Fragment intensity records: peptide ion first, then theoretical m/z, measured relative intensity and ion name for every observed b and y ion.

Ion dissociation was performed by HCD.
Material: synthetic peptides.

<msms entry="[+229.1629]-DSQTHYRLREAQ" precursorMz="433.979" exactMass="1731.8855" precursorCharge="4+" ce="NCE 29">
<mz>147.076 345.197 358.193 386.725 399.701 432.229 468.257 503.257 505.934 536.786 560.288 587.310 661.335</mz>
<h>273 1000 136 45 91 273 364 136 136 727 409 727 91</h>
<ann>"y1" "b1" "y8^3" "y6^2" "b5^2" "b2" "y7^2" "y4" "b10^3" "y8^2" "b3" "y9^2" "b4"</ann>
</msms>

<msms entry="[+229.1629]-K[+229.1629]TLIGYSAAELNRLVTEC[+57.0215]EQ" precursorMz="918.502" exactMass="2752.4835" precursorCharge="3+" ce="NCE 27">
<mz>147.076 276.119 401.284 436.150 457.826 486.336 565.192 567.868 587.428 611.384 646.903 666.240 682.421 746.942 765.308 803.484 860.506 878.392 914.644 938.556 995.099 1034.494 1044.633 1095.156 1148.536 1159.678 1239.693 1261.620 1304.214 1390.663 1461.700 1619.769</mz>
<h>260 100 70 440 140 60 80 140 10 130 180 420 200 240 50 150 110 40 20 120 200 30 1000 260 70 490 120 50 180 30 30 20</h>
<ann>"y1" "y2" "b3^2" "y3" "b4^2" "b5^2" "y4" "b6^2" "b1" "b7^2" "b8^2" "y5" "b9^2" "b10^2" "y6" "b11^2" "b12^2" "y7" "b4" "b13^2" "b14^2" "y8" "b15^2" "b16^2" "y9" "b17^2" "b18^2" "y10" "b19^2" "y11" "y12" "y14"</ann>
</msms>

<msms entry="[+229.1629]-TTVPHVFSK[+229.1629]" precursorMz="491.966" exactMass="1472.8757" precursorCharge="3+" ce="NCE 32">
<mz>331.218 376.276 383.226 423.755 432.266 432.761 463.308 472.282 506.295 531.334 610.376 628.387 709.445 765.446 846.503 943.556</mz>
<h>10 130 960 30 110 180 360 60 30 1000 930 90 340 80 40 10</h>
<ann>"b1" "y1" "b5^2" "y5^2" "b2" "b6^2" "y2" "y6^2" "b7^2" "b3" "y3" "b4" "y4" "b5" "y5" "y6"</ann>
</msms>

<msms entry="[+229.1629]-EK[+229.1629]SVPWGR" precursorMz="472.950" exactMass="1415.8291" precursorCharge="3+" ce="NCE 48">
<mz>175.119 232.140 258.140 358.739 359.213 402.255 418.220 451.789 515.273 529.819 614.341 701.373 716.471 803.503</mz>
<h>910 230 30 320 290 1000 140 360 700 50 120 110 100 50</h>
<ann>"y1" "y2" "y4^2" "b2^2" "b1" "b3^2" "y3" "b4^2" "y4" "y7^2" "y5" "y6" "b2" "b3"</ann>
</msms>

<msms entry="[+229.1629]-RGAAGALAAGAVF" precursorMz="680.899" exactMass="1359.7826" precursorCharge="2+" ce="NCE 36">
<mz>166.086 265.155 357.216 386.271 413.758 449.277 484.796 513.306 548.825 598.359 713.426 826.510 897.547 968.584 1025.605 1096.642</mz>
<h>50 80 30 10 150 330 270 1000 560 90 40 50 50 30 60 110</h>
<ann>"y1" "y2" "b6^2" "b1" "b7^2" "b8^2" "b9^2" "b10^2" "b11^2" "b12^2" "b6" "b7" "b8" "b9" "b10" "b11"</ann>
</msms>

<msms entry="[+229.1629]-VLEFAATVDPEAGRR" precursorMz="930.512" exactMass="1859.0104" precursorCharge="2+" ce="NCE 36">
<mz>175.119 329.239 331.220 388.242 442.323 450.238 459.279 571.365 645.333 685.374 718.434 766.397 789.471 800.401 843.457 860.508 961.556 1060.624 1071.554 1142.591 1175.651 1289.660</mz>
<h>550 390 20 10 230 20 120 410 10 1000 230 10 210 10 40 150 90 20 10 10 380 10</h>
<ann>"y1" "b1" "y2" "y3" "b2" "y8^2" "y4" "b3" "y12^2" "y6" "b4" "y14^2" "b5" "y7" "b14^2" "b6" "b7" "b8" "y10" "y11" "b9" "y12"</ann>
</msms>

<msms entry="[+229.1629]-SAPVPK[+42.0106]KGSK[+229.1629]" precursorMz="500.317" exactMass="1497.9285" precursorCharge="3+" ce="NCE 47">
<mz>317.202 376.276 388.239 458.295 463.308 485.292 520.329 556.355 584.361 648.424 818.530 915.582</mz>
<h>150 200 1000 90 110 60 30 160 130 80 40 60</h>
<ann>"b1" "y1" "b2" "y6^2" "y2" "b3" "y3" "y8^2" "b4" "y4" "y5" "y6"</ann>
</msms>

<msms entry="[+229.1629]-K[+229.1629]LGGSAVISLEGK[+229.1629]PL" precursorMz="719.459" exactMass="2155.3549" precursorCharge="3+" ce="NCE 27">
<mz>229.155 451.297 486.816 536.350 586.413 592.892 636.408 692.950 757.471 772.477 785.982 885.561 964.611 972.593 1071.693 1085.677 1184.777</mz>
<h>344 62 312 1000 62 969 719 281 531 375 94 156 250 312 62 125 62</h>
<ann>"y2" "b5^2" "b6^2" "b7^2" "y3" "b8^2" "b9^2" "b10^2" "b11^2" "y5" "b12^2" "y6" "b13^2" "y7" "b7" "y8" "b8"</ann>
</msms>

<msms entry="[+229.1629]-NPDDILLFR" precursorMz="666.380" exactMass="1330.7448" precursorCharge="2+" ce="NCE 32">
<mz>175.119 322.187 344.213 435.271 441.266 494.777 548.355 556.293 661.440 671.320 776.466 784.404 891.493 897.488 988.546 1010.572 1157.640</mz>
<h>460 60 950 50 40 20 50 370 950 1000 440 400 50 550 940 380 170</h>
<ann>"y1" "y2" "b1" "y3" "b2" "y8^2" "y4" "b3" "y5" "b4" "y6" "b5" "y7" "b6" "y8" "b7" "b8"</ann>
</msms>

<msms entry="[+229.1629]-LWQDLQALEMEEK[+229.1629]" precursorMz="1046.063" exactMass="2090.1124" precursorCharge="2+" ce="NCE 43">
<mz>343.254 376.276 505.318 529.334 634.361 657.392 765.401 772.419 885.503 894.444 1007.528 1013.562 1078.565 1084.599 1197.683 1206.624 1319.708 1326.725 1434.735</mz>
<h>1000 460 270 300 130 170 150 730 130 80 60 160 60 90 30 10 20 20 10</h>
<ann>"b1" "y1" "y2" "b2" "y3" "b3" "y4" "b4" "b5" "y5" "y6" "b6" "y7" "b7" "b8" "y8" "y9" "b9" "y10"</ann>
</msms>

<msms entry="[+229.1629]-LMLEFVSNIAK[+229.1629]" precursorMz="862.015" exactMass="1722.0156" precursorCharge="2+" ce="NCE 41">
<mz>343.254 376.276 447.313 474.295 560.397 587.379 674.440 716.421 761.472 860.540 863.490 962.558 1007.609 1049.590 1136.651 1163.633 1249.735 1276.717 1380.776</mz>
<h>1000 530 530 900 180 410 110 820 270 100 370 160 70 90 60 70 30 20 20</h>
<ann>"b1" "y1" "y2" "b2" "y3" "b3" "y4" "b4" "y5" "y6" "b5" "b6" "y7" "b7" "y8" "b8" "y9" "b9" "y10"</ann>
</msms>

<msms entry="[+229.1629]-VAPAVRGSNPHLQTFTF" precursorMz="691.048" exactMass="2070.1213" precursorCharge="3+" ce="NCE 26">
<mz>166.086 267.134 329.239 400.276 412.271 414.202 484.298 515.250 541.319 589.846 643.309 658.375 714.917 756.393 778.947 829.470 903.005 990.504</mz>
<h>94 377 38 38 75 75 19 57 566 113 151 924 1000 57 547 226 189 75</h>
<ann>"y1" "y2" "b1" "b2" "b6^2" "y3" "b8^2" "y4" "b9^2" "b10^2" "y5" "b11^2" "b12^2" "y6" "b13^2" "b14^2" "b15^2" "y8"</ann>
</msms>

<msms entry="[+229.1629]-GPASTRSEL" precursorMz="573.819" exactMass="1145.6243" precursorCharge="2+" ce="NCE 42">
<mz>132.102 261.145 287.192 384.244 400.235 443.751 455.282 504.278 508.272 542.314 605.325 643.361 692.357 763.394 860.447</mz>
<h>230 60 670 70 570 130 800 110 400 1000 80 400 120 110 540</h>
<ann>"y1" "y2" "b1" "b2" "b6^2" "b7^2" "b3" "y4" "b8^2" "b4" "y5" "b5" "y6" "y7" "y8"</ann>
</msms>